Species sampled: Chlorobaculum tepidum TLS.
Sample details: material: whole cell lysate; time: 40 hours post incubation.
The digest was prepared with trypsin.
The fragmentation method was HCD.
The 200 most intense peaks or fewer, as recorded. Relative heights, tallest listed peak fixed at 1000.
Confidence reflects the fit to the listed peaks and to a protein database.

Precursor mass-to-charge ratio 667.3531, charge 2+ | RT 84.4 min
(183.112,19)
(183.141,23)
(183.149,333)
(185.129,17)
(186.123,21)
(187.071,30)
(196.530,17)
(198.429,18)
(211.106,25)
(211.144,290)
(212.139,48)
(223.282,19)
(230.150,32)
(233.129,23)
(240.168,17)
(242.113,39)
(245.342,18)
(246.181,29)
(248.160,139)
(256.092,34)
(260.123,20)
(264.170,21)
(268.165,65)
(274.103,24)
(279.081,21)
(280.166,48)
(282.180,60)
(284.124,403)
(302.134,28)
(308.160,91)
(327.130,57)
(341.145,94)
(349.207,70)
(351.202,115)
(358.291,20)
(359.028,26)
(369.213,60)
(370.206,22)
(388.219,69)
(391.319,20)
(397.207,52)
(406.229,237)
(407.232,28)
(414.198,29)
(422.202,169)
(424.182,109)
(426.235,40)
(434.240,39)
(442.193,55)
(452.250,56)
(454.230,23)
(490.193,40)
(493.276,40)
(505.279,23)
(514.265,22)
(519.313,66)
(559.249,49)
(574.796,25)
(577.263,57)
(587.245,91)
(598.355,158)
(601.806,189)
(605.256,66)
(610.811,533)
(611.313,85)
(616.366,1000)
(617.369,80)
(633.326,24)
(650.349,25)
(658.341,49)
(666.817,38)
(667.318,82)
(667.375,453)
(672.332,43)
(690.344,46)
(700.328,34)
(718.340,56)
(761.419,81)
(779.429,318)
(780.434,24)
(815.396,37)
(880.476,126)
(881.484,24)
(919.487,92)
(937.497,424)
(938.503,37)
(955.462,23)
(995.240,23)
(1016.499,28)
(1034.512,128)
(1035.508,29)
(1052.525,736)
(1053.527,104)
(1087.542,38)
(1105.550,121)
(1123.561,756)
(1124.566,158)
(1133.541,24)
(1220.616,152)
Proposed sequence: LPADGTYPLGTTK
Match probability: 99%
Modifications: none
Calculated mass: 1332.6925 Da
Precursor mass error: -0.7 ppm
Explained intensity: 78%
Protein match: Pyruvate flavodoxin/ferrodoxin oxidoreductase (nifJ, Q8KC02)
Neutral mass: 1332.692 Da
Stretches of unproven order: T12-K13
Fragment matches:
* 248.160 = y2
* 349.207 = y3
* 406.229 = y4
* 519.313 = y5
* 616.366 = y6
* 779.429 = y7
* 880.476 = y8
* 937.497 = y9
* 1052.525 = y10
* 1123.561 = y11
* 1220.616 = y12
* 610.811 = y12++
* 211.144 = b2
* 282.180 = b3
* 397.207 = b4
* 454.230 = b5
* 718.340 = b7
* 815.396 = b8
* 230.150 = y2-H2O
* 388.219 = y4-H2O
* 598.355 = y6-H2O
* 761.419 = y7-H2O
* 919.487 = y9-H2O
* 1034.512 = y10-H2O
* 1105.550 = y11-H2O
* 601.806 = y12-H2O++
* 264.170 = b3-H2O
* 700.328 = b7-H2O
* 183.149 = a2
* 369.213 = a4
* 426.235 = a5
* 690.344 = a7
* 658.341 = p-H2O++
* 187.071 = internal AD
* 242.113 = internal GTT-H2O
* 256.092 = internal DGT-H2O
* 260.123 = internal GTT
* 268.165 = internal PLG
* 274.103 = internal DGT
* 284.124 = internal PAD
* 341.145 = internal PADG
* 442.193 = internal PADGT
* 605.256 = internal PADGTY
* 407.232 = y4 isotope
* 611.313 = y12++ isotope
* 617.369 = y6 isotope
* 780.434 = y7 isotope
* 881.484 = y8 isotope
* 938.503 = y9 isotope
* 1035.508 = y10-H2O isotope
* 1053.527 = y10 isotope
* 1124.566 = y11 isotope